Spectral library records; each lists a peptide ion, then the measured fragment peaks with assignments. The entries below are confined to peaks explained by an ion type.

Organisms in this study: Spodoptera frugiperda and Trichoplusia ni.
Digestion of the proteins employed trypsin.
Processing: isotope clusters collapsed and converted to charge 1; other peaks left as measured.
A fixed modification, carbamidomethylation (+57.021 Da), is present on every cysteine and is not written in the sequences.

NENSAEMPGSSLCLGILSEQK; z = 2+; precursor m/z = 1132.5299
129.103 (5) = y(1)-18
147.113 (5) = y(1)
201.087 (4) = AE internal
202.082 (11) = NS internal
216.098 (6) = a(2)
226.082 (8) = b(2)-18
244.093 (35) = b(2)
255.109 (4) = NSA-18 internal
257.161 (5) = y(2)-18
258.145 (9) = y(2)-17
270.109 (4) = SAE-18 internal
273.120 (7) = NSA internal
275.172 (9) = y(2)
288.119 (5) = SAE internal
341.108 (7) = b(3)-17
358.136 (11) = b(3)
386.204 (6) = y(3)-18
402.163 (12) = ENSA internal
427.157 (6) = b(4)-18
428.142 (5) = b(4)-17
445.170 (11) = b(4)
491.246 (22) = y(4)
498.195 (7) = b(5)-18
499.181 (7) = b(5)-17
516.205 (6) = b(5)
602.264 (5) = PGSSLC internal
604.331 (23) = y(5)
627.236 (5) = b(6)-18
628.223 (15) = b(6)-17
645.245 (14) = b(6)
717.415 (6) = y(6)
759.263 (6) = b(7)-17
774.437 (27) = y(7)
887.525 (12) = y(8)
1047.551 (15) = y(9)
1160.637 (6) = y(10)
1334.704 (5) = y(12)
1391.725 (10) = y(13)
1470.768 (4) = y(14)-18
1471.752 (7) = y(14)-17
1488.774 (100) = y(14)
1619.816 (9) = y(15)
P(correct): 0.99

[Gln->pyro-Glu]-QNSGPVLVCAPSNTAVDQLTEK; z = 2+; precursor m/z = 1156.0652
129.102 (6) = y(1)-18
147.113 (7) = y(1)
169.134 (70) = PV-28 internal
197.128 (10) = PV internal
215.139 (5) = LT internal
244.093 (4) = DQ internal
254.150 (4) = GPV internal
258.145 (5) = y(2)-18
276.157 (4) = y(2)
299.135 (4) = PSN internal
310.212 (8) = PVL internal
341.182 (3) = SGPV internal
352.125 (12) = b(4)-18
370.135 (41) = b(4)
377.203 (11) = y(3)
400.182 (5) = PSNT internal
439.194 (10) = a(5)
467.189 (21) = b(5)
471.219 (5) = PSNTA internal
490.290 (6) = y(4)
538.262 (77) = a(6)
548.251 (6) = b(6)-18
549.232 (10) = b(6)-17
566.257 (100) = b(6)
570.289 (5) = PSNTAV internal
600.331 (4) = y(5)-18
601.321 (7) = y(5)-17
618.346 (17) = y(5)
662.319 (8) = b(7)-17
679.341 (34) = b(7)
733.374 (29) = y(6)
778.407 (8) = b(8)
832.439 (10) = y(7)
903.487 (6) = y(8)
1004.519 (5) = y(9)
1118.568 (3) = y(10)
1284.637 (10) = y(12)-18
1302.655 (62) = y(12)
1373.693 (18) = y(13)
1516.690 (7) = y(14)-17
1533.723 (37) = y(14)
1632.781 (21) = y(15)
1745.872 (10) = y(16)
P(correct): 0.99

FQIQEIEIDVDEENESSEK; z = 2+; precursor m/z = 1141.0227
120.081 (51) = imm. F
129.102 (6) = y(1)-18
130.086 (3) = y(1)-17
147.113 (6) = y(1)
214.155 (3) = QI-28 internal
215.138 (4) = EI-28 internal
225.123 (6) = EI-18 internal
240.097 (5) = QE-18 internal
242.149 (19) = QI internal
243.133 (8) = EI internal
244.093 (4) = EN internal
258.107 (34) = QE internal
276.134 (100) = b(2)
353.181 (7) = IQE-18 internal
363.188 (6) = y(3)
371.192 (28) = IQE internal
389.218 (18) = b(3)
450.219 (17) = y(4)
484.276 (3) = IQEI internal
517.277 (4) = b(4)
579.268 (12) = y(5)
629.290 (4) = b(5)-17
646.318 (10) = b(5)
693.301 (14) = y(6)
822.343 (9) = y(7)
933.385 (4) = y(8)-18
951.387 (13) = y(8)
1066.410 (15) = y(9)
1165.485 (14) = y(10)
1280.511 (23) = y(11)
1393.593 (15) = y(12)
1504.626 (6) = y(13)-18
1522.633 (16) = y(13)
1635.717 (10) = y(14)
1764.781 (4) = y(15)
P(correct): 0.99

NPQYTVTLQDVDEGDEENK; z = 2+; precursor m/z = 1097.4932
129.102 (25) = y(1)-18
147.113 (10) = y(1)
184.108 (17) = a(2)
195.076 (15) = b(2)-17
212.103 (21) = b(2)
226.118 (77) = PQ internal
245.076 (12) = DE internal
261.156 (40) = y(2)
264.134 (10) = QY-28 internal
292.129 (16) = QY internal
322.151 (27) = b(3)-18
323.134 (69) = b(3)-17
340.161 (100) = b(3)
372.189 (11) = y(3)-18
389.182 (28) = PQY internal
390.197 (20) = y(3)
475.230 (12) = a(4)
486.198 (20) = b(4)-17
490.229 (12) = PQYT internal
501.230 (10) = y(4)-18
503.224 (26) = b(4)
519.241 (29) = y(4)
586.261 (18) = b(5)-18
587.248 (19) = b(5)-17
604.270 (13) = b(5)
634.267 (11) = y(5)
685.324 (17) = b(6)-18
691.288 (44) = y(6)
820.329 (43) = y(7)
935.357 (36) = y(8)
1034.425 (31) = y(9)
1149.453 (32) = y(10)
1260.487 (24) = y(11)-17
1277.511 (17) = y(11)
1390.598 (23) = y(12)
1491.644 (46) = y(13)
1590.712 (16) = y(14)
1691.759 (21) = y(15)
1854.824 (10) = y(16)
P(correct): 0.99

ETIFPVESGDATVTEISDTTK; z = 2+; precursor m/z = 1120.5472
120.081 (53) = imm. F
129.102 (11) = y(1)-18
147.113 (11) = y(1)
213.087 (44) = b(2)-18
231.097 (23) = b(2)
244.092 (8) = GDA internal
326.171 (100) = b(3)-18
344.180 (29) = b(3)
349.209 (10) = y(3)
413.203 (7) = PVES internal
473.240 (10) = b(4)-18
551.267 (23) = y(5)
585.248 (13) = PVESGD internal
664.357 (14) = y(6)
793.388 (7) = y(7)
894.442 (28) = y(8)
1094.561 (13) = y(10)
1424.675 (24) = y(14)
1749.835 (12) = y(17)
P(correct): 0.99